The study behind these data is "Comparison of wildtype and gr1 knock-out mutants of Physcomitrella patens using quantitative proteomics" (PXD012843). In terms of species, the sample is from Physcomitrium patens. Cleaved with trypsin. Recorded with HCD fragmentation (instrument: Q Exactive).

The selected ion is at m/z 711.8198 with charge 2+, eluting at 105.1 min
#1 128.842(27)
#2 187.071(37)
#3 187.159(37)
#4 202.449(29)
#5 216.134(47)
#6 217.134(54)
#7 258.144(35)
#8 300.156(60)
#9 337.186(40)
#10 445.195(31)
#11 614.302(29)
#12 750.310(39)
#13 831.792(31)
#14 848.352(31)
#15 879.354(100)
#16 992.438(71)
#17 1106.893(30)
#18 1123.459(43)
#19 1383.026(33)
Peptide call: EGLMLEDTEEEK
Est. probability: 0.90
Modifications: none | Share of listed intensity explained: 43% | Source protein: Histidine kinase/HSP90-like ATPase domain-containing protein (LOC112292398, A0A2K1JCY6) | Position in protein: 522-533 | Species: Physcomitrium patens | Neutral mass: 1421.625 Da
Explained peaks: 187.07 b(2), 258.14 y(2)-H2O, 300.16 b(3), 750.31 y(6), 879.35 y(7), 992.44 y(8)